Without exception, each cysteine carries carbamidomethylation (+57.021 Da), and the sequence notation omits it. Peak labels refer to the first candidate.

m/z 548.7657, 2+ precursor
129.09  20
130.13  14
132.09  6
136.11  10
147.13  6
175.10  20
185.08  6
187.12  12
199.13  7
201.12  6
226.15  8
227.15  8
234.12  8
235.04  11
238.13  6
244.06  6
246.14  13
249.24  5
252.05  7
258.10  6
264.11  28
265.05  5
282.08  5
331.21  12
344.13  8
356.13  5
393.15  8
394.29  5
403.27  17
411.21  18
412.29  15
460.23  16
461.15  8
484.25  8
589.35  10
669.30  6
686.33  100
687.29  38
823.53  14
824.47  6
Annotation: 175.10 = y1, 246.14 = a2, 331.21 = y3, 393.15 = b3-H2O, 403.27 = y7-H2O^2 or b7-H2O^2, 411.21 = b3, 460.23 = y4, 589.35 = y5, 669.30 = y6-NH3, 686.33 = y6, 687.29 = y6+i, 823.53 = y7 or b7
Matches: {"SWHPEEGVR": "90%"}
PTMs: none | Chemical formula: C48H69N15O15 | Calculated mass: 1095.5098 Da | Precursor mass error: +6.5 ppm | Matched intensity: 53% | Backbone bonds with an ion: 5 of 8 | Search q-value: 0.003 | Order not shown by the fragments: S1-H3, G7-V8

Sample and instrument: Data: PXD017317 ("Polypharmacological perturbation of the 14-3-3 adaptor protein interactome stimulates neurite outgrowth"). Material from Rattus norvegicus was analysed. Sample details: material: cortical neuron lysate; time: 7 days in vitro; extract: GST-14-3-3 epsilon pull-down. The protease here was trypsin. Tandem mass spectra were obtained on Orbitrap Fusion. MS2 resolution: low (0.5 m/z tolerance).